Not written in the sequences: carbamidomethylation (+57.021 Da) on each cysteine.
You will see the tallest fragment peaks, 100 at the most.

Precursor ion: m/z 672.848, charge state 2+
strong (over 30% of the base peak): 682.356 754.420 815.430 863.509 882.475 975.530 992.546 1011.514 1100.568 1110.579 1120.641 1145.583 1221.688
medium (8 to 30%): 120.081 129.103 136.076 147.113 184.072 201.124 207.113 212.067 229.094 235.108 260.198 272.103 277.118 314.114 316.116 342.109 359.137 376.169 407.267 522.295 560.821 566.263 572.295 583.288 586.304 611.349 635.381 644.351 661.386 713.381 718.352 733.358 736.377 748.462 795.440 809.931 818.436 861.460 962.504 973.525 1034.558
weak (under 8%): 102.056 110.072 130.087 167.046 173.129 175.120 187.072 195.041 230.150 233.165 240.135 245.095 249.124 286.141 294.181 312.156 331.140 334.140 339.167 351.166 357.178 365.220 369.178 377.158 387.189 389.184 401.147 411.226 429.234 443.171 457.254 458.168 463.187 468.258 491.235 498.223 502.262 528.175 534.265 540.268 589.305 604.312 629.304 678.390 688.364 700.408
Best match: AYVESLVW[Dioxidation]AFK
Estimated probability: 90%
Molecular formula: C65H93N13O18
Theoretical neutral mass: 1343.6762 Da
Share of listed intensity explained: 28%
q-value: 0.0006
Organism: Toxoplasma gondii
Neutral mass: 1343.681 Da
Peak labels:
102.056  imm E
120.081  imm F
129.103  y1-H2O
130.087  y1-NH3
136.076  imm Y
147.113  y1
207.113  a2
235.108  b2
294.181  y2
365.220  y3
389.184  internal VW[Dioxidation]A
429.234  internal VESL
566.263  y4-NH3
583.288  y4
682.356  y5
795.440  y6
882.475  y7
1011.514  y8
1110.579  y9

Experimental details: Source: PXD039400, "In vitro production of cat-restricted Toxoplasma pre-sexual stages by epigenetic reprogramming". Species in the dataset: Homo sapiens and Toxoplasma gondii RH. Conditions of this sample: strain: RH AP2XII-1 mAID / AP2XI-2 mAID; material: infected human foreskin fibroblast cells; genotype: AP2XII-1 and AP2XI-2 conditional double knockdown (auxin-inducible degron); treatment: indole-3-acetic acid (AP2 depletion); time: 48 h; medium: DMEM with 10% fetal bovine serum. The proteins underwent trypsin digestion. MS/MS acquired on Q Exactive HF.